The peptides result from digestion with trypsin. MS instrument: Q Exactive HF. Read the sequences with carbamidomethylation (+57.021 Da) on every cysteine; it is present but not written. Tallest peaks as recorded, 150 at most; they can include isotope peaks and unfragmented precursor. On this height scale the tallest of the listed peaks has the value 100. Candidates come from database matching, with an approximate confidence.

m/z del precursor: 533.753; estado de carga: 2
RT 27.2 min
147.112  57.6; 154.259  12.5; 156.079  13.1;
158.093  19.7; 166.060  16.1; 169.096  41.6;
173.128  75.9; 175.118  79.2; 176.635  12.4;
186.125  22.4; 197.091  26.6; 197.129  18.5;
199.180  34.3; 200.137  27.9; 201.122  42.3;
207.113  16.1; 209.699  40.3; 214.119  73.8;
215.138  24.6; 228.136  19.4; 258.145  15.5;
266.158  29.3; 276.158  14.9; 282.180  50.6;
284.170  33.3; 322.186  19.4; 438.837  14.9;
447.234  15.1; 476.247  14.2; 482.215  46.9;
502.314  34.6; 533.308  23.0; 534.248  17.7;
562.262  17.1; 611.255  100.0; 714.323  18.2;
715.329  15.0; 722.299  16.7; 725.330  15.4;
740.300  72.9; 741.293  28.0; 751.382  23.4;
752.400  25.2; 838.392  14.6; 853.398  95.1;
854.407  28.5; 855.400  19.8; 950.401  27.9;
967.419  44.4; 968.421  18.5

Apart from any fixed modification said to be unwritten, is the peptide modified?
Modifications to report: none.

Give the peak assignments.
175.118 y1 +R, 322.186 y2 +F, 482.215 y3 +C, 611.255 y4 +E, 740.300 y5 +E, 853.398 y6 +L, 967.419 y7 +N, 214.119 b2 +VN, 158.093 y1-17, 722.299 y5-18, 950.401 y7-17, 197.091 b2-17, 186.125 a2, 854.407 y6 isotope, 968.421 y7 isotope

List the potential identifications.
1. VNLEECFR, 0.99

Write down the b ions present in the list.
b2.

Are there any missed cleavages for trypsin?
The peptide contains none.

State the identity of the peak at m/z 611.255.
The identity of the m/z 611.255 peak is y4: the last 4 residues (ECFR), charge 1+.

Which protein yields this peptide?
Desmocollin-3 (DSC3, Q14574), residues 52 to 59.